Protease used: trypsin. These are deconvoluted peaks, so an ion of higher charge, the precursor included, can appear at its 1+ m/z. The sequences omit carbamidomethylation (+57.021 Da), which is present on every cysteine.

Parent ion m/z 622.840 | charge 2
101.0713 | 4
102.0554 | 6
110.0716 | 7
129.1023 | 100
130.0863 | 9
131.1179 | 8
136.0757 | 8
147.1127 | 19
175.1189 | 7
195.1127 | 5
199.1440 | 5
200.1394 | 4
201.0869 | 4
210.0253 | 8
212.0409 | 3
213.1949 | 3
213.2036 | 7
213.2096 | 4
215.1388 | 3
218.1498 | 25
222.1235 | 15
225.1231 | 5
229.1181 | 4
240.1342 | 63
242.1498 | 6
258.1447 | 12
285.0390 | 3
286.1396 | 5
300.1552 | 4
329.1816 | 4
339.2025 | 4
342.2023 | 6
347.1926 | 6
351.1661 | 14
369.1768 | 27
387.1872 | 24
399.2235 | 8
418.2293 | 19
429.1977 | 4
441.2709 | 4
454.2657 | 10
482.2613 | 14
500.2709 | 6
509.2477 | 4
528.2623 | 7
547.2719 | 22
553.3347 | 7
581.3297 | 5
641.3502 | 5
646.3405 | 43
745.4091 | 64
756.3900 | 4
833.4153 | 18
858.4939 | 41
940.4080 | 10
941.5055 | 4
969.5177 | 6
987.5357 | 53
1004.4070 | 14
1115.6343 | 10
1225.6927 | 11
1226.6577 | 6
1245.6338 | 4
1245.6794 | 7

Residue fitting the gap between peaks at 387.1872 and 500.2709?
The residue mass of leucine or isoleucine (L/I) is 113.0841, which matches the gap of 113.0837.

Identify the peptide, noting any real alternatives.
EKEIVVEAEAK, 99%

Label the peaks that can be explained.
102.0554 [a1]; 129.1023 [y1-H2O]; 130.0863 [y1-NH3]; 147.1127 [y1]; 199.1440 [internal-VV]; 200.1394 [y2-H2O]; 201.0869 [internal-EA]; 218.1498 [y2]; 229.1181 [internal-VE]; 240.1342 [b2-H2O]; 258.1447 [b2]; 300.1552 [internal-VEA]; 329.1816 [y3-H2O]; 342.2023 [internal-EIV]; 347.1926 [y3]; 369.1768 [b3-H2O]; 387.1872 [b3]; 399.2235 [internal-VVEA]; 418.2293 [y4]; 429.1977 [internal-VEAE]; 441.2709 [internal-EIVV]; 482.2613 [b4-H2O]; 500.2709 [b4]; 547.2719 [y5]; 581.3297 [b5-H2O]; 646.3405 [y6]; 745.4091 [y7]; 858.4939 [y8]; 969.5177 [y9-H2O]; 987.5357 [y9]; 1115.6343 [y10]